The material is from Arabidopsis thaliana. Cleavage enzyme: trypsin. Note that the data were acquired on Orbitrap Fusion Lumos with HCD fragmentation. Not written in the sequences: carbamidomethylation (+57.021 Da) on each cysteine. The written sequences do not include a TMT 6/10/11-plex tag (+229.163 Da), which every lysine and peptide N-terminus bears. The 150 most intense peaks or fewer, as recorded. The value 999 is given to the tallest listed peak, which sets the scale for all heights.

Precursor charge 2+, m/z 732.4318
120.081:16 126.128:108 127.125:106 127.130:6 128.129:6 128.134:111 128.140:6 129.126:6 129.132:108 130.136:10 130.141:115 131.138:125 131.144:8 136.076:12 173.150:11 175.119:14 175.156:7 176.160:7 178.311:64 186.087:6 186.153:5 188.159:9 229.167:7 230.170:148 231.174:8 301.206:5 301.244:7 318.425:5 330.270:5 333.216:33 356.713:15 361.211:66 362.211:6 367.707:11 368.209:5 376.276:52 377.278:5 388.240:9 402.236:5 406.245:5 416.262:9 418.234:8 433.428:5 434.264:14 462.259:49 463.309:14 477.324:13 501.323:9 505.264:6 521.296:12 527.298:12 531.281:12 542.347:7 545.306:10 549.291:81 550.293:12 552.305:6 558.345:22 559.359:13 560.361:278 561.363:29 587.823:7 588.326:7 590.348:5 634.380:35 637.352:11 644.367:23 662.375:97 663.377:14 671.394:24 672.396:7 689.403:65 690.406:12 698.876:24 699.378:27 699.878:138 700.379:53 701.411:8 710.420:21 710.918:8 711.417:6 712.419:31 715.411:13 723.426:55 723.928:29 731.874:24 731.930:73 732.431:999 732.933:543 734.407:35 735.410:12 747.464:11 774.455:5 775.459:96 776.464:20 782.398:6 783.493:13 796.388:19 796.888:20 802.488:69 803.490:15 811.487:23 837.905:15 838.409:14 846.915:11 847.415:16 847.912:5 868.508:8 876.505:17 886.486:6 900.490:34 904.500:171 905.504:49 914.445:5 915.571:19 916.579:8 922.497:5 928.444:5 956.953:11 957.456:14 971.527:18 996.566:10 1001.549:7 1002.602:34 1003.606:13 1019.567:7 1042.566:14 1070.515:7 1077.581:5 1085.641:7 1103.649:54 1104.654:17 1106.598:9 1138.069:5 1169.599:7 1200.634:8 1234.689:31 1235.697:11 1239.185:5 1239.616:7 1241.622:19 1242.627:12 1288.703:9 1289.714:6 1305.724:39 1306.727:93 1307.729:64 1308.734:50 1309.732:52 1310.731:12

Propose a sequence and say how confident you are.
MTSILEPSK
Certainty: 99%

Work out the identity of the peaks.
126.128 = tag reporter, 127.125 = tag reporter, 127.130 = tag reporter, 128.129 = tag reporter, 128.134 = tag reporter, 128.140 = tag reporter, 129.126 = tag reporter, 129.132 = tag reporter, 130.136 = tag reporter, 130.141 = tag reporter, 131.138 = tag reporter, 131.144 = tag reporter, 230.170 = whole tag, 231.174 = whole tag M+1, 333.216 = a1, 361.211 = b1, 362.211 = b1 M+1, 376.276 = y1, 377.278 = y1 M+1, 434.264 = a2, 462.259 = b2, 463.309 = y2, 521.296 = a3, 531.281 = b3-H2O, 542.347 = y3-H2O, 549.291 = b3, 550.293 = b3 M+1, 560.361 = y3, 561.363 = y3 M+1, 634.380 = a4, 644.367 = b4-H2O, 662.375 = b4, 663.377 = b4 M+1, 671.394 = y4-H2O, 672.396 = y4-H2O M+1, 689.403 = y4, 690.406 = y4 M+1, 723.426 = precursor-H2O^2+, 723.928 = precursor-H2O^2+ M+1, 732.431 = precursor^2+, 732.933 = precursor^2+ M+1, 747.464 = a5, 775.459 = b5, 776.464 = b5 M+1, 802.488 = y5, 803.490 = y5 M+1, 876.505 = a6, 886.486 = b6-H2O, 904.500 = b6, 905.504 = b6 M+1, 915.571 = y6, 916.579 = y6 M+1, 1001.549 = b7, 1002.602 = y7, 1003.606 = y7 M+1, 1085.641 = y8-H2O, 1103.649 = y8, 1104.654 = y8 M+1